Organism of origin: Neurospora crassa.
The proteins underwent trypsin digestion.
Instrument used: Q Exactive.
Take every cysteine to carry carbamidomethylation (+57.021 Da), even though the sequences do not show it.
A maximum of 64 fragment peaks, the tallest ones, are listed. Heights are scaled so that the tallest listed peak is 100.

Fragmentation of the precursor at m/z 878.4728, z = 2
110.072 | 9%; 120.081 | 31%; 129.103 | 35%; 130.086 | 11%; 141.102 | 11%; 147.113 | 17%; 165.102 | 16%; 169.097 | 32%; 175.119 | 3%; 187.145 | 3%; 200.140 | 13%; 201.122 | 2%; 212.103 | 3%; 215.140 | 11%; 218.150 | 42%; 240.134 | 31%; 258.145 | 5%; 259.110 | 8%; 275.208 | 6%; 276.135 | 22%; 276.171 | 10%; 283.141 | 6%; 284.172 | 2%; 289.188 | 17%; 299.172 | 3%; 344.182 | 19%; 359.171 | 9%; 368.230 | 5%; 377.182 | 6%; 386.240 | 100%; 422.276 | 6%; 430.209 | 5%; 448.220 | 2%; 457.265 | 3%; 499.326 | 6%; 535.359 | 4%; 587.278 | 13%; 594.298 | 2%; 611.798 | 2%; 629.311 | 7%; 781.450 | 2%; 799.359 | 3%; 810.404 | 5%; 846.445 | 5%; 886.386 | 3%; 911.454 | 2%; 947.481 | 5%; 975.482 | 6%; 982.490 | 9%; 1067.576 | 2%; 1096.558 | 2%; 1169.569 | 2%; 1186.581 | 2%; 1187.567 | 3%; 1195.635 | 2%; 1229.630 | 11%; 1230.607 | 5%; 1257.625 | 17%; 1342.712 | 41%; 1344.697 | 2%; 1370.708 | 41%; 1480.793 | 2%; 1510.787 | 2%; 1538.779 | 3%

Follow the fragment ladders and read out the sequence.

The precursor's neutral mass is 1754.931 Da, given m/z 878.4728 and charge 2+.

Stepping through the y ions from the C-terminus, beginning from water plus a proton (19.018):
y1 147.113: +128.095 = K
y2 218.150: +71.037 = A
y3 289.188: +71.038 = A
y4 386.240: +97.052 = P
y5 499.326: +113.086 = L/I
y 781.450: +282.124 = a gap (residues unknown)
y 1195.635: +414.185 = a gap (residues unknown)
y 1480.793: +285.158 = a gap consistent with E + R, or V + W
Step from the last y ion to MH+: 275.15 = a gap consistent with F + K, or F + Q, or K + M(+15.99)

With a proton (1.007) as the starting point, the b ladder from the N-terminus reads:
b2 276.135: +275.128 = a gap consistent with F + Q, or K + M(+15.99)
b3 377.182: +101.047 = T
b4 448.220: +71.038 = A
b 846.445: +398.225 = a gap (residues unknown)
b 975.482: +129.037 = E
b 1186.581: +211.099 = a gap consistent with N + P
b 1257.625: +71.044 = A
b 1370.708: +113.083 = L/I
b 1538.779: +168.071 = a gap consistent with A + P
End of the b ladder to MH+ - H2O: 199.15 = a gap consistent with A + K

Joining the ladders at b 448.220 and y 1195.635: 113.09 = L/I
Joining the ladders at b 846.445 and y 1195.635: 285.13 = a gap consistent with E + R, or V + W

Sequence with mass gaps: <gap 275.128>TAL<gap 285.13>E<gap 211.099>ALPAAK. Leu and Ile weigh the same, so both are written L.

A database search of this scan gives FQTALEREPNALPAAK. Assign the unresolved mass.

Gap 275.128 -> FQ (275.127)
Gap 285.13 -> ER (285.144)
Gap 211.099 -> PN (211.096)
Peptide mass: 1754.932 Da (calculated).

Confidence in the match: 99%
Assigned peaks:
Imm-F	120.081
y1-H2O	129.103
y1-NH3	130.086
internal PA-CO	141.102
y1	147.113
internal PA	169.097
y2-H2O	200.140
y2-NH3	201.122
internal PN	212.103
y2	218.150
internal PAA	240.134
b2-NH3	259.110
b2	276.135
internal PNA	283.141
y3	289.188
internal NAL	299.172
b3-H2O	359.171
y4-H2O	368.230
b3	377.182
y4	386.240
b4-H2O	430.209
b4	448.220
y5	499.326
b11^2	629.311
y8	781.450
b7	846.445
b8	975.482
b10-NH3	1169.569
b10	1186.581
y11	1195.635
a11	1229.630
b11	1257.625
a12	1342.712
b12	1370.708
y14	1480.793
b14	1538.779